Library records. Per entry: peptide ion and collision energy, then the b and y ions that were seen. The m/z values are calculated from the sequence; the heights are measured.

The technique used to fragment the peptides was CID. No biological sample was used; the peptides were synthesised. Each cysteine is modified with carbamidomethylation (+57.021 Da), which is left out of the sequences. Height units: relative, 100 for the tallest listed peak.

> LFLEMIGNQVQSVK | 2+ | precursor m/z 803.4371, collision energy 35
1459.761  22 = b13 / 1360.693  4 = b12 / 1345.714  3 = y12 / 1273.661  28 = b11 / 1232.630  9 = y11
1145.602  25 = b10 / 1103.588  20 = y10 / 1046.534  9 = b9 / 972.547  36 = y9 / 918.475  5 = b8
859.463  100 = y8 / 747.411  62 = b6 / 746.895  9 = y13++ / 688.399  11 = y6 / 673.361  22 = y12++
634.327  23 = b5 / 560.340  48 = y5 / 552.298  4 = y10++ / 503.286  10 = b4 / 486.777  4 = y9++
461.272  26 = y4 / 430.235  3 = y8++ / 374.244  6 = b3 / 333.213  21 = y3 / 261.160  6 = b2
246.181  2 = y2

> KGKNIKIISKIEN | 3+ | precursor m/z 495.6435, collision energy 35
1171.704  1 = y10 / 1110.736  1 = b10 / 1057.662  1 = y9 / 982.641  2 = b9 / 944.578  2 = y8
895.609  2 = b8 / 816.483  69 = y7 / 782.525  5 = b7 / 703.398  100 = y6 / 678.914  92 = y12++
669.441  47 = b6 / 650.403  11 = y11++ / 612.414  36 = b11++ / 590.314  84 = y5 / 586.356  4 = y10++
555.872  13 = b10++ / 541.346  30 = b5 / 529.334  5 = y9++ / 503.282  6 = y4 / 472.792  8 = y8++
448.308  30 = b8++ / 428.262  3 = b4 / 408.745  15 = y7++ / 391.766  78 = b7++ / 375.187  14 = y3
352.203  5 = y6++ / 335.224  57 = b6++ / 314.219  4 = b3 / 295.661  1 = y5++ / 271.176  1 = b5++
262.103  4 = y2 / 252.145  1 = y4++ / 186.124  2 = b2

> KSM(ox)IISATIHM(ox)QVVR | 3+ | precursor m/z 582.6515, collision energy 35
1472.760  1 = b13 / 1270.694  1 = y11 / 1157.609  4 = y10 / 1098.598  1 = b10 / 1070.578  1 = y9
999.540  8 = y8 / 961.539  22 = b9 / 898.493  5 = y7 / 848.455  20 = b8 / 809.426  100 = y14++
786.418  37 = b14++ / 785.409  41 = y6 / 765.910  24 = y13++ / 747.407  11 = b7 / 736.884  19 = b13++
692.392  23 = y12++ / 687.349  19 = b12++ / 676.370  12 = b6 / 648.350  35 = y5 / 635.850  19 = y11++
623.320  13 = b11++ / 589.338  9 = b5 / 549.802  80 = b10++ / 501.314  26 = y4 / 500.274  25 = y8++
481.273  11 = b9++ / 476.254  9 = b4 / 449.750  20 = y7++ / 424.731  7 = b8++ / 393.208  39 = y6++
374.207  5 = b7++ / 373.256  4 = y3 / 363.170  2 = b3 / 295.173  4 = b5++ / 274.187  6 = y2
251.161  3 = y4++ / 216.134  4 = b2 / 187.132  2 = y3++ / 182.088  1 = b3++ / 175.119  8 = y1